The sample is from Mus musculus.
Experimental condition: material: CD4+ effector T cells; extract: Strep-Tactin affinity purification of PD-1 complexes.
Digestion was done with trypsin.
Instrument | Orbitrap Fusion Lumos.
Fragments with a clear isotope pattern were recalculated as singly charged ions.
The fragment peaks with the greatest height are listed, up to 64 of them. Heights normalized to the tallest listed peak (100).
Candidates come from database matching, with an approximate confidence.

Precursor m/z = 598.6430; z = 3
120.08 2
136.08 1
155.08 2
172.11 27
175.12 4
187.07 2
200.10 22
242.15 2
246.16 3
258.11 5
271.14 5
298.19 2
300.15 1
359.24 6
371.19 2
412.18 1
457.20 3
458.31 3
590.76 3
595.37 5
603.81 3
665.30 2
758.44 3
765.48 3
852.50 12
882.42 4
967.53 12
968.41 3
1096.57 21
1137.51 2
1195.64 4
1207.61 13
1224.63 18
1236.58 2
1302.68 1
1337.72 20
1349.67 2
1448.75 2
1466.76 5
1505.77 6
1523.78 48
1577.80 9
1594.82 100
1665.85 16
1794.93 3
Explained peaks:
ion	m/z
y1	175.12
y2	246.16
y3	359.24
y4	458.31
y5	595.37
y5++	298.19
y7	765.48
y8	852.50
y9	967.53
y10	1096.57
y11	1224.63
y12	1337.72
y13	1466.76
y14	1523.78
y15	1594.82
y16	1665.85
b2	200.10
b3	271.14
b5	457.20
y11-NH3	1207.61
y11-H2O++	603.81
y13-H2O	1448.75
y14-H2O	1505.77
y15-NH3	1577.80
a2	172.11
int(GE)	187.07
int(LQ)	242.15
int(QE)	258.11
int(GEL)	300.15
int(ELQ)	371.19
Best hit: (cam)-AAAGELQEDSGLHVLAR
Probability: 85%
PTMs: carbamidomethylation on the N-terminus
Calculated mass: 1792.9068 Da
Precursor error: +0.2 ppm
Share of listed intensity explained: 92%
Cleavages seen: 15 of 16
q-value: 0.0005
Precursor neutral mass: 1792.907 Da